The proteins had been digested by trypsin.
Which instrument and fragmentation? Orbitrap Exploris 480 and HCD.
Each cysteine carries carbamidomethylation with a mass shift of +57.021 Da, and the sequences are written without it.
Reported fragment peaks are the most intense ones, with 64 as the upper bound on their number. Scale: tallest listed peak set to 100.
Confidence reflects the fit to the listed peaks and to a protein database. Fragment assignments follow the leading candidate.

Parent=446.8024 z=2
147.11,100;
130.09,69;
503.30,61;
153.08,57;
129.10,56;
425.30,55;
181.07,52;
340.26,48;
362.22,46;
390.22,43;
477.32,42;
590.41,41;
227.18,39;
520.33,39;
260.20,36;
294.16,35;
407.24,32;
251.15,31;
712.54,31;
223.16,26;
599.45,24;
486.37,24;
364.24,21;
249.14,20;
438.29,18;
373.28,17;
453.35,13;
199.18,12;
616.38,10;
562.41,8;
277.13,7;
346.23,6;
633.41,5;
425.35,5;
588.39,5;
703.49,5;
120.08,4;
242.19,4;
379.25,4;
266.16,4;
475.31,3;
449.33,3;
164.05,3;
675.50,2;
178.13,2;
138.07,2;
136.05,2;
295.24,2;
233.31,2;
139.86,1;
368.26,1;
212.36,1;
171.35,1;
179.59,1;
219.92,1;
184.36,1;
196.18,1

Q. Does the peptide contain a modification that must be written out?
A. Yes. To be listed: carbamylation on the N-terminus.

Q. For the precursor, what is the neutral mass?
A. M = (m/z − 1.00728) × 2 = 891.590 Da.

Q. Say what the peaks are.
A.
| m/z | ion |
|---|---|
| 147.11 | y(1) |
| 130.09 | y(1)-NH3 |
| 153.08 | a(1) |
| 129.10 | y(1)-H2O |
| 181.07 | b(1) |
| 340.26 | int(LIL) |
| 227.18 | int(LI) |
| 520.33 | b(4) |
| 260.20 | y(2) |
| 294.16 | b(2) |
| 407.24 | b(3) |
| 712.54 | y(6) |
| 599.45 | y(5) |
| 486.37 | y(4) |
| 438.29 | prec-NH3^2 |
| 373.28 | y(3) |
| 453.35 | int(LILL) |
| 199.18 | int(LI-CO) |
| 633.41 | b(5) |
| 242.19 | y(2)-H2O |
| 379.25 | a(3) |
| 266.16 | a(2) |

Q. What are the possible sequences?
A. (carb)-HLILLIK
Est. probability: 0.90

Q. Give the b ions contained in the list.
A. b1, b2, b3, b4 and b5.

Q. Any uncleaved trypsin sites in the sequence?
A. Zero missed sites.

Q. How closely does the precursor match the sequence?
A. The mass error is -0.4 ppm, as the calculated m/z is 446.8026.